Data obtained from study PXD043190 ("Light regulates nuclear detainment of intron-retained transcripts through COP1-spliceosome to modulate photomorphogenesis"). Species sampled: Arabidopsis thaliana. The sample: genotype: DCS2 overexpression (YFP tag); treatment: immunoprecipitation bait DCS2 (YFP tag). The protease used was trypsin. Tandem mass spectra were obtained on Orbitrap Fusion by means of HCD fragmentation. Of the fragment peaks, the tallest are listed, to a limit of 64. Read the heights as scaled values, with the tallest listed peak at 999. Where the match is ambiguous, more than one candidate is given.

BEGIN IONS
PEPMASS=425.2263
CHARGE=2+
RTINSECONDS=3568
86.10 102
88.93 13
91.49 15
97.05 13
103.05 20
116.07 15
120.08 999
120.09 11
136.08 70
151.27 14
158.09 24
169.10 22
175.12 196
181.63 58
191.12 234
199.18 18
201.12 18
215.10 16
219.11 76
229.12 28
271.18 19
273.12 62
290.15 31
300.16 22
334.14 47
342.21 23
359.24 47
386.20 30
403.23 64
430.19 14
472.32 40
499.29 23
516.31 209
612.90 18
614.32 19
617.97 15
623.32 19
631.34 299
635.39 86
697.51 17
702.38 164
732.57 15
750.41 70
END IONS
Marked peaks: 175.12 = y1 +R | 290.15 = y2 +D | 403.23 = y3 +L | 516.31 = y4 +L | 631.34 = y5 +D | 702.38 = y6 +A | 219.11 = b2 +FA | 334.14 = b3 +D | 158.09 = y1-17 | 273.12 = y2-17 | 386.20 = y3-17 | 499.29 = y4-17 | 614.32 = y5-17 | 191.12 = a2 | 201.12 = internal-DL-28 | 229.12 = internal-DL | 300.16 = internal-ADL | 86.10 = imm(L/I) | 120.08 = imm(F)
Leading candidate: FADLLDR (confidence 95%)
Chemical formula: C38H60N10O12
Monoisotopic mass: 848.4392 Da
Precursor mass error: -1.4 ppm
Share of listed intensity explained: 80%